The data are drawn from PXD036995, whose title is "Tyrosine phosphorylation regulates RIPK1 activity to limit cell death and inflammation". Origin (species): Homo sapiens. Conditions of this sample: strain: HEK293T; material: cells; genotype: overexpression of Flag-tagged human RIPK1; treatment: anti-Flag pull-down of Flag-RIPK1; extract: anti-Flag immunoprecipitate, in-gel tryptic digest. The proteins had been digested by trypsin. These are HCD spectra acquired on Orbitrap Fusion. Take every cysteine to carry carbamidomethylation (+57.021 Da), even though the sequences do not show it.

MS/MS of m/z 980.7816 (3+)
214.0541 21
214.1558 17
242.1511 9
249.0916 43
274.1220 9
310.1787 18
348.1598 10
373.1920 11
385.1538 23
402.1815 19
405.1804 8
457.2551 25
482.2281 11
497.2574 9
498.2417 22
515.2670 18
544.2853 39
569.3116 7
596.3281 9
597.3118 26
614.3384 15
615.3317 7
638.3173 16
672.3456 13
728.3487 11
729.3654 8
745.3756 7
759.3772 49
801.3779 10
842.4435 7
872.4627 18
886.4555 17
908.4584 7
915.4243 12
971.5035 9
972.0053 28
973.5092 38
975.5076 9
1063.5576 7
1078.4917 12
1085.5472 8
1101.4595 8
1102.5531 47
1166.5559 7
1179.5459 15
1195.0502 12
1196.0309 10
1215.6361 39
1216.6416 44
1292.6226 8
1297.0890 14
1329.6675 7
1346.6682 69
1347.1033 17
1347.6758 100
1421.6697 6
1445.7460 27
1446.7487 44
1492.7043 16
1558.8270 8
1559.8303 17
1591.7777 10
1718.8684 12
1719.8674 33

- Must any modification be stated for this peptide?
  The answer is yes: oxidation on M2.

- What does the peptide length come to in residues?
  Number of residues: 26.

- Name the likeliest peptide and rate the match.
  {"TM[Oxidation]VGFGPEDDHFVAELTYNYGVGDYK": "99%"}

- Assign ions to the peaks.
  y2 = 310.1787, y4 = 482.2281, y6 = 638.3173, y7 = 801.3779, y8 = 915.4243, y9 = 1078.4917, y10 = 1179.5459, y11 = 1292.6226, y12 = 1421.6697, y13 = 1492.7043, y14 = 1591.7777, y21(2+) = 1195.0502, y23(2+) = 1297.0890, b2 = 249.0916, b3 = 348.1598, b4 = 405.1804

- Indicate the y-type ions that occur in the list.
  y2, y4, y6, y7, y8, y9, y10, y11, y12, y13, y14, y21 and y23.

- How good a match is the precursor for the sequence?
  Against the calculated m/z of 980.7726, the error is +9.2 ppm.